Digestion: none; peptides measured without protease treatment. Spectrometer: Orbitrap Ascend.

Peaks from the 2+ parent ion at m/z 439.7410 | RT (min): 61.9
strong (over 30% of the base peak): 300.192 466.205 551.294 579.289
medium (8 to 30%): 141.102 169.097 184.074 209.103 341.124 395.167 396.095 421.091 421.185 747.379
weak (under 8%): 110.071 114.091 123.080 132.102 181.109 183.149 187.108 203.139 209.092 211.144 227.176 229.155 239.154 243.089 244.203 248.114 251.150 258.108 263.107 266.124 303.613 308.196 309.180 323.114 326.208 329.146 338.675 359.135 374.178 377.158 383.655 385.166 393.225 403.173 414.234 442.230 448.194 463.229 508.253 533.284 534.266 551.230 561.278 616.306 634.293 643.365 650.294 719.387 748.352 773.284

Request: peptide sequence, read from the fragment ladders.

Charge 2+ and m/z 439.7410 put the neutral mass of the precursor at 877.467 Da.

Reading the y ions from the C-terminus, with water plus a proton (19.018) as the start:
y1 132.102: +113.084 = L/I
y2 203.139: +71.037 = A
y3 300.192: +97.053 = P
From the last y ion to the whole peptide (MH+): 578.28 = unidentified residues

b ions, from the N-terminus, starting at a proton (1.007):
b2 209.103: +208.096 = a gap that fits A + H (order open)
b3 266.124: +57.021 = G
b4 395.167: +129.043 = E
b5 466.205: +71.038 = A
b6 579.289: +113.084 = L/I
b8 747.379: +168.090 = a gap that fits A + P (order open)
Step from the final b ion to the whole peptide (MH+ - H2O): 113.09 = L/I

Combined: [208.096 Da]GEALPAL. These steps give only the mass of each gap. I and L are not distinguished.

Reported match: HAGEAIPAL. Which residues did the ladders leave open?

- HA: calculated 208.096, observed 208.096
The whole peptide comes to 877.466 Da, against 877.467 measured.

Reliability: 99%
Identified fragments:
579.29: b6
300.19: y3
466.21: b5
551.29: a6
169.10: internal-PA
141.10: internal-PA-CO
209.10: b2
395.17: b4
747.38: b8
114.09: y1-H2O
561.28: b6-H2O
110.07: immonium H
203.14: y2
132.10: y1
181.11: a2
377.16: b4-H2O
329.15: internal-AGEA
211.14: internal-IP
183.15: internal-IP-CO
448.19: b5-H2O
719.39: a8
248.11: b3-H2O
258.11: internal-AGE
266.12: b3
338.68: b7 2+